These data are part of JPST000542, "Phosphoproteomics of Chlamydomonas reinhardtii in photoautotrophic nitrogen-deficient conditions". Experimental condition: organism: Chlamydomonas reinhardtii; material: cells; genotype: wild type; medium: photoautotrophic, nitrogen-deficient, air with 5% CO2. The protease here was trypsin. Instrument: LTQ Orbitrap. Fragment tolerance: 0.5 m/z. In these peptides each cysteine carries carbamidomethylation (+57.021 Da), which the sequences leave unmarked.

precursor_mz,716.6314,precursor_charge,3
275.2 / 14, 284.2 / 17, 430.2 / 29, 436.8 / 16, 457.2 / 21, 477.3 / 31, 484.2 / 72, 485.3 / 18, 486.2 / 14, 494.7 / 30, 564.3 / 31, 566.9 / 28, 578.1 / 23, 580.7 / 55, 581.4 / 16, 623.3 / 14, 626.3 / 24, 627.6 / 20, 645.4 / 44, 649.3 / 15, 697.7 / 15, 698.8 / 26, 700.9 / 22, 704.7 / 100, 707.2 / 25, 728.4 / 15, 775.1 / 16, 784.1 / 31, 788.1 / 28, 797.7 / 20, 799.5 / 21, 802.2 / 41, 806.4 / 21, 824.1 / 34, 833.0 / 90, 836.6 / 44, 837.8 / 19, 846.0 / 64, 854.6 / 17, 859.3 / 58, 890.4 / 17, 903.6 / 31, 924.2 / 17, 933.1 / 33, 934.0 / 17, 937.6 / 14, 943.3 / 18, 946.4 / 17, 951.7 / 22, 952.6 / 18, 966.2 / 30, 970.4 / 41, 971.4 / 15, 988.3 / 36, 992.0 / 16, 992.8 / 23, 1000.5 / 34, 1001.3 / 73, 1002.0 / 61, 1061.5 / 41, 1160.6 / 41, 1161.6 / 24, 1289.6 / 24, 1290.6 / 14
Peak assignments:
275.2 → y3
477.3 → y5
564.3 → y6
859.3 → y8
430.2 → y8^2+
988.3 → y9
494.7 → y9^2+
833.0 → y15^2+
933.1 → y17^2+
284.2 → b3
484.2 → b5
728.4 → b7
799.5 → b8
946.4 → b9
1061.5 → b10
1160.6 → b11
580.7 → b11^2+
1289.6 → b12
645.4 → b12^2+
836.6 → b15^2+
937.6 → b17^2+
966.2 → b18^2+
1001.3 → b19^2+
890.4 → y9-98
626.3 → y12-98^2+
485.3 → b5 M+1
1161.6 → b11 M+1
1290.6 → b12 M+1
Peptide call: SPVAEPFAM[Oxidation]DVES[Phospho]QSSDGAK [moderate]; else SPVAEPFAM[Oxidation]DVESQS[Phospho]SDGAK [very weak]
Positional isomers that this scan does not fully resolve.
Measured neutral mass: 2146.872 Da